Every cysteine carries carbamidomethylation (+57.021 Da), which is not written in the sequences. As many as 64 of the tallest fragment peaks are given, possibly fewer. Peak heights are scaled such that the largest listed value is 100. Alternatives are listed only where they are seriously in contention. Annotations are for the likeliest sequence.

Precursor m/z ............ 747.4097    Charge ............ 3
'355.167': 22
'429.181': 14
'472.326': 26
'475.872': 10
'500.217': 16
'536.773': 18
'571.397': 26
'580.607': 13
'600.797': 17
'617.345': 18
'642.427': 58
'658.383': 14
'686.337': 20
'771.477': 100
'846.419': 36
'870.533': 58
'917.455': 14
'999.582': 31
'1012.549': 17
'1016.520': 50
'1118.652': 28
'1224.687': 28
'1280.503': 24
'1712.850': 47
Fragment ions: 472.33 is y4, 571.40 is y5 +V, 642.43 is y6 +A, 771.48 is y7 +E, 870.53 is y8 +V, 999.58 is y9 +E, 1224.69 is y11 +PQ, 1016.52 is b9
Best hit: VAPAYHLYTPQEVEAVIARL
Chance of being right: 90%
Close rivals: none
Molecular formula: C104H162N26O29
Precursor mass error: +3.2 ppm
Intensity explained: 54%
Bonds covered: 7 of 19
Neutral mass: 2239.207 Da
Order taken from the database: V1-T9, P10-Q11, I17-L20

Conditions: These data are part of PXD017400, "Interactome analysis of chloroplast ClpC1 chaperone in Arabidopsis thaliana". Material from Arabidopsis thaliana was analysed. Conditions of this sample: material: rosette leaf, StrepTactin affinity eluate. Proteins were subjected to digestion with trypsin. MS instrument: Q Exactive.